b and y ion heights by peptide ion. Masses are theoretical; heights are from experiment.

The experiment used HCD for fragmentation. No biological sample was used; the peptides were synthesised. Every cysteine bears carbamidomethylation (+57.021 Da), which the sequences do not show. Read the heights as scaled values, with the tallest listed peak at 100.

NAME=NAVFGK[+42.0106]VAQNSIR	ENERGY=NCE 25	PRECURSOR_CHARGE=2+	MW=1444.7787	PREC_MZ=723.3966
m/z,Abund [%],ion
175.119,6.0,y1
186.087,23.0,b2
285.156,70.0,b3
288.203,3.0,y2
375.235,4.0,y3
432.224,10.0,b4
479.277,2.0,y8^2
489.278,12.0,y4
507.788,3.0,y9^2
581.322,29.0,y10^2
617.337,18.0,y5
630.857,27.0,y11^2
659.351,12.0,b6
666.375,3.0,y12^2
688.374,46.0,y6
758.420,12.0,b7
787.442,38.0,y7
829.457,5.0,b8
957.548,15.0,y8
1014.569,61.0,y9
1071.558,2.0,b10
1158.590,1.0,b11
1161.637,100.0,y10
1260.706,8.0,y11
//

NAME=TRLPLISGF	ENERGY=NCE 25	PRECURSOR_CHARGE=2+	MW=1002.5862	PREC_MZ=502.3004
m/z,Abund [%],ion
166.086,60.0,y1
223.108,48.0,y2
258.156,3.0,b2
310.140,43.0,y3
347.734,4.0,b6^2
371.240,6.0,b3
391.250,6.0,b7^2
419.761,3.0,b8^2
423.224,6.0,y4
581.377,36.0,b5
633.361,4.0,y6
694.461,100.0,b6
746.445,3.0,y7
781.493,47.0,b7
838.515,40.0,b8
//

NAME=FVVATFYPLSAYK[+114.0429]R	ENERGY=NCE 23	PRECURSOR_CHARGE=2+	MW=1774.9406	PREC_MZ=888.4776
m/z,Abund [%],ion
175.119,14.0,y1
247.144,11.0,b2
346.213,8.0,b3
417.250,12.0,b4
518.297,8.0,b5
556.298,4.0,y8^2
580.320,3.0,y3
651.357,4.0,y4
665.366,8.0,b6
680.356,11.0,y10^2
715.875,7.0,y11^2
738.389,7.0,y5
765.409,20.0,y12^2
828.429,17.0,b7
851.473,4.0,y6
948.526,100.0,y7
1111.589,51.0,y8
1258.658,26.0,y9
1359.698,16.0,b12
1430.743,11.0,y11
//

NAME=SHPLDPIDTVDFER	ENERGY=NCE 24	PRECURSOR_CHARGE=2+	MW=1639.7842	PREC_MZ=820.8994
m/z,Abund [%],ion
175.119,2.0,y1
225.098,100.0,b2
322.151,3.0,b3
435.235,6.0,b4
451.230,6.0,y3
546.272,2.0,y9^2
550.262,21.0,b5
566.257,1.0,y4
603.786,2.0,y10^2
708.854,51.0,y12^2
766.373,7.0,y6
777.383,2.0,y13^2
875.426,2.0,b8
881.400,3.0,y7
1091.537,30.0,y9
1190.569,2.0,b11
1206.564,9.0,y10
1319.648,3.0,y11
1416.701,49.0,y12
//

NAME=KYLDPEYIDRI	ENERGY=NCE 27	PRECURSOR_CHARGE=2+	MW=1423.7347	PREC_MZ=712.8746
m/z,Abund [%],ion
288.203,8.0,y2
292.166,9.0,b2
403.230,2.0,y3
405.250,8.0,b3
453.240,2.0,y7^2
516.314,2.0,y4
520.277,51.0,b4
647.327,3.0,b10^2
648.827,1.0,y10^2
679.377,5.0,y5
746.372,2.0,b6
808.420,2.0,y6
905.473,100.0,y7
909.435,1.0,b7
1020.500,21.0,y8
1133.584,28.0,y9
1137.546,4.0,b9
1296.647,20.0,y10
//